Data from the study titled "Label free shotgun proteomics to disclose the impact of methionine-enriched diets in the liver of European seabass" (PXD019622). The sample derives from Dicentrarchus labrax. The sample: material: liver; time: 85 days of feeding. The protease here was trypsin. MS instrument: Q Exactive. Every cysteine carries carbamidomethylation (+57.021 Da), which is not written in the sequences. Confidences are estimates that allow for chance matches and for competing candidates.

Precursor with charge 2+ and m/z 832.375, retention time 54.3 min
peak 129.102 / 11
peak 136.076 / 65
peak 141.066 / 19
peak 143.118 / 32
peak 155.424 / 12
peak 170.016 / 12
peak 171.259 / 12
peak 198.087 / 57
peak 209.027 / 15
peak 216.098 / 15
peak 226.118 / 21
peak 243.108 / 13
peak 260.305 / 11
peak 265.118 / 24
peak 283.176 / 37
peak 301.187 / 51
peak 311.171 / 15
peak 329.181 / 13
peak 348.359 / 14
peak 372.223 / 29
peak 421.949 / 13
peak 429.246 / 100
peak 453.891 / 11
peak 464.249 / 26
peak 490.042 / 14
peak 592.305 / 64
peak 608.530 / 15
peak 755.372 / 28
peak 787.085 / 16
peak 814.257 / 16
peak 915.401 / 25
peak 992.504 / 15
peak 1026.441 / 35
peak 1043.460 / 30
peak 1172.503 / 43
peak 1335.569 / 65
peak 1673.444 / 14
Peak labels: 429.25 is y4, 1335.57 is y10, 136.08 is imm Y, 592.31 is y5, 198.09 is b3-H2O, 301.19 is a4, 1172.50 is y9, 1026.44 is y8-NH3, 1043.46 is y8, 372.22 is y3, 755.37 is y6, 915.40 is y7, 226.12 is PQ internal, 141.07 is b2-H2O, 311.17 is b4-H2O, 216.10 is b3, 329.18 is b4, 129.10 is y1-H2O
Candidates:
#1 GTGIYEQCYYGPQK - 99%
Elemental formula: C74H106N18O24S; Monoisotopic mass: 1662.7348 Da; Intensity explained: 68%; Backbone bonds with an ion: 9 of 13; Order not fixed by the main ion series: G1-G3, P12-K14